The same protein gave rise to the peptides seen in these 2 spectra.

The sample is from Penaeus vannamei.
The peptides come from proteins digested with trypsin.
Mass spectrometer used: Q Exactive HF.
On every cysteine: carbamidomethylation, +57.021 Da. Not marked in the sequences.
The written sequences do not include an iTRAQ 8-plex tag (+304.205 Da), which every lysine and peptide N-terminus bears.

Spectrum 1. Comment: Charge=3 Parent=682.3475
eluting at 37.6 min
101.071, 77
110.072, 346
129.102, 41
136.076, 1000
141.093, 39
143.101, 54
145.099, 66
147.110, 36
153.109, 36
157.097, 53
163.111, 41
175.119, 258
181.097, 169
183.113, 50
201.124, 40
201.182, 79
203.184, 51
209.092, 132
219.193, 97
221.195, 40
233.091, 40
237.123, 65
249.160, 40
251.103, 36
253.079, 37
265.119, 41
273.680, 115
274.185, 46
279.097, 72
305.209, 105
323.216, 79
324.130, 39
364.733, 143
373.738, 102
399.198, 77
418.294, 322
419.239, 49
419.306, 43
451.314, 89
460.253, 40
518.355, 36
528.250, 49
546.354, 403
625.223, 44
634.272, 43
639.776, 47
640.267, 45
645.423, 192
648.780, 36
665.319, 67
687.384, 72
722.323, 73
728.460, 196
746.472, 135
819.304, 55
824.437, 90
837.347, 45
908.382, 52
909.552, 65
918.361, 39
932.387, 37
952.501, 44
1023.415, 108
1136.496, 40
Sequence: LQVTYLDADGHEHGVS - 0.99
Annotated peaks: {"imm. Q": 101.071, "imm. H": 110.072, "internal-GV-CO": 129.102, "imm. Y": 136.076, "internal-GV": 157.097, "internal-VT-H2O": 183.113, "internal-VT": 201.124, "internal-TY-CO": 237.123, "internal-TY": 265.119, "internal-GHE": 324.130, "y(4)": 399.198, "b(1)": 418.294, "a(2)": 518.355, "b(2)": 546.354, "b(3)": 645.423, "y(7)": 722.323, "b(4)-H2O": 728.460, "b(4)": 746.472, "y(8)": 837.347, "y(9)": 908.382, "y(10)": 1023.415, "y(11)": 1136.496}

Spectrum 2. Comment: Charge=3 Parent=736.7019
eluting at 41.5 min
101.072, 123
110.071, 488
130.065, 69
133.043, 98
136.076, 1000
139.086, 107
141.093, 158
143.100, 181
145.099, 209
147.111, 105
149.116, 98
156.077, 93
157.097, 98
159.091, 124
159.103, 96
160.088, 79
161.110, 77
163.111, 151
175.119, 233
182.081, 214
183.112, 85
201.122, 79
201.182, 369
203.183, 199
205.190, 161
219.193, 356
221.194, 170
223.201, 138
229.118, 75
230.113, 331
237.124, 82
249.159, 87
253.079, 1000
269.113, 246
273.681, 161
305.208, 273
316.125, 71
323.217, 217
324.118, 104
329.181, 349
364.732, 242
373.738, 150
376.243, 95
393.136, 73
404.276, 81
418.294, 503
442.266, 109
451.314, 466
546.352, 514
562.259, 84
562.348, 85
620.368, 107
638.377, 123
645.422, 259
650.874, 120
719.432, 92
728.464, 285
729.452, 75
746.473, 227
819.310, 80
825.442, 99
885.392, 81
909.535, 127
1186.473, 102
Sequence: LQVTYLDADGHEHGVSY - 0.99
Annotated peaks: {"imm. Q": 101.072, "imm. H": 110.071, "imm. Y": 136.076, "y(1)": 182.081, "y(2)": 269.113, "internal-QVT": 329.181, "b(1)": 418.294, "b(2)": 546.352, "y(5)": 562.259, "b(3)": 645.422, "b(4)-H2O": 728.464, "b(4)-NH3": 729.452, "b(4)": 746.473, "y(8)": 885.392, "b(5)": 909.535, "y(11)": 1186.473}

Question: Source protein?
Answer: CHK kinase-like domain-containing protein (C7M84_008743, A0A3R7MCG4).

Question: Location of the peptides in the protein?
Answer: LQVTYLDADGHEHGVS (84-99), LQVTYLDADGHEHGVSY (84-100).

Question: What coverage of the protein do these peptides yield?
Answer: 17 of 443 residues covered (4%).